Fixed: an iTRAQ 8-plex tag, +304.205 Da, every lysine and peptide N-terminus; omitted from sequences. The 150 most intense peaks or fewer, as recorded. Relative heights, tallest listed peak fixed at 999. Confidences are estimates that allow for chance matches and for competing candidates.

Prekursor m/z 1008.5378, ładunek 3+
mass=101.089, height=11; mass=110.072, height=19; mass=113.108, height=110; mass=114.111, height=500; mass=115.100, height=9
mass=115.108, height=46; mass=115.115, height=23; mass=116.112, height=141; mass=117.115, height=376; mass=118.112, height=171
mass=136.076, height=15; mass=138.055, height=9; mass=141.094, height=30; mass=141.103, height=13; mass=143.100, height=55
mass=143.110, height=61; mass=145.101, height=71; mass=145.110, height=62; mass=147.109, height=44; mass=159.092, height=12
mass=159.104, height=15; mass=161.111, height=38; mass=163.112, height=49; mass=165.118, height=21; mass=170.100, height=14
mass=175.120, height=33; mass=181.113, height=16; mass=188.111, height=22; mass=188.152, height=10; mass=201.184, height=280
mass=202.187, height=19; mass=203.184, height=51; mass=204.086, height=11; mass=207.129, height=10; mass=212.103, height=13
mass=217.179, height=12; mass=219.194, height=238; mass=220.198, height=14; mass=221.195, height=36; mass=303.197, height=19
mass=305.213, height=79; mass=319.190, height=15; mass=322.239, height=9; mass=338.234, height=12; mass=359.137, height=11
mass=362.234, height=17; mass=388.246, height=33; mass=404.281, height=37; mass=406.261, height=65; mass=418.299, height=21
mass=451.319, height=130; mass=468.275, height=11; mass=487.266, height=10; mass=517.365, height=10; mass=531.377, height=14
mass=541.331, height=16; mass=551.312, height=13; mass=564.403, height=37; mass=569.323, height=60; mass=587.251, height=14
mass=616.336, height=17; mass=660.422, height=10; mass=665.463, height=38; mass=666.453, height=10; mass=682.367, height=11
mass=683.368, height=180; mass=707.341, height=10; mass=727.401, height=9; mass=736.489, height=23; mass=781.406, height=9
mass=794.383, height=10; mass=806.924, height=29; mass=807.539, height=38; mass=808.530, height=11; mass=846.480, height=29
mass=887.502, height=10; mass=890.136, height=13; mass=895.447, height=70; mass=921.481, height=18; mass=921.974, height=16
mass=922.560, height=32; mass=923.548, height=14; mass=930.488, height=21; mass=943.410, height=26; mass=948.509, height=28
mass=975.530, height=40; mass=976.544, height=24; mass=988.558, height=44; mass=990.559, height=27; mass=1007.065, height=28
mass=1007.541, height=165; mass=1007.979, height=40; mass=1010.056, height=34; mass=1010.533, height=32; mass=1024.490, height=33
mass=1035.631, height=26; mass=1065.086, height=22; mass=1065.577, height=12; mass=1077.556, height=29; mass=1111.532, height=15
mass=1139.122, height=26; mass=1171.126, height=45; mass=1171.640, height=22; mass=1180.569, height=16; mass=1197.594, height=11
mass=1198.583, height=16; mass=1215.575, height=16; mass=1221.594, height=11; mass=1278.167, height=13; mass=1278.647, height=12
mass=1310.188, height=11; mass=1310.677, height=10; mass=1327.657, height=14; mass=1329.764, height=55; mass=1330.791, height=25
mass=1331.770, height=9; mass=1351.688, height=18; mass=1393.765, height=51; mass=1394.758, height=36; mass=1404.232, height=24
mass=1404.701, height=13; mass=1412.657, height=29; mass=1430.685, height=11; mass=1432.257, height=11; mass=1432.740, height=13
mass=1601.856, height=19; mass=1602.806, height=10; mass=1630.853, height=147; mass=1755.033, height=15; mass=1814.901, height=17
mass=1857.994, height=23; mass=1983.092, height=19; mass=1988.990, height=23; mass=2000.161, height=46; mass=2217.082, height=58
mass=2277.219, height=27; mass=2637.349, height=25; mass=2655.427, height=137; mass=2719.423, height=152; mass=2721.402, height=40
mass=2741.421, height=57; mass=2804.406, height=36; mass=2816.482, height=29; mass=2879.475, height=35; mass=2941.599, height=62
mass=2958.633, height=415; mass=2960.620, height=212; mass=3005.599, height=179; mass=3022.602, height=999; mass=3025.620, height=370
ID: TYNPDESSKPNM(ox)IDAATLK 98%
Mods: oxidation on M12
Elemental formula: C110[13C]21H215N32[15N]3O43S
Error: -4.4 ppm
Intensity explained: 33%
Backbone bonds with an ion: 14 of 18
Protein: Fibrinogen gamma chain (FGG, P02679)
Protein positions: 93-111
Specificity: one end was not made by the enzyme
Order not shown by the fragments: P4-D5, S8-K9, P10-N11, A16-T17
Ion assignments: 451.319 y1 | 564.403 y2 | 736.489 y4 | 922.560 y6 | 1035.631 y7 | 1393.765 y10 | 1065.086 y14++ | 1171.126 y16++ | 406.261 b1 | 569.323 b2 | 683.368 b3 | 895.447 b5 | 1024.490 b6 | 1111.532 b7 | 1630.853 b9 | 921.481 b11++ | 1988.990 b12 | 2217.082 b14 | 1329.764 y10-CH4SO | 1983.092 y13-NH3 | 551.312 b2-H2O | 806.924 b9-H2O++ | 1221.594 b17-H2O++ | 1278.647 b18-NH3++ | 541.331 a2 | 359.137 int. PNM(ox) | 587.251 int. PNM(ox)ID | 136.076 imm(Y) | 305.213 tag ion | 113.108 tag reporter | 114.111 tag reporter | 115.108 tag reporter | 115.115 tag reporter | 116.112 tag reporter | 117.115 tag reporter | 118.112 tag reporter | 921.974 b11++ iso1 | 1394.758 y10 iso1

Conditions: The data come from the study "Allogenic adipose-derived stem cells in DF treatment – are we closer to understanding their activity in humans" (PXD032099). The biological source of the sample is Homo sapiens. Sample conditions: material: wound scraping; clinical group: neuropathic diabetic foot ulcer. The protease used was trypsin. These spectra were measured on Q Exactive. The software merged each recognised isotope cluster into one peak at charge 1.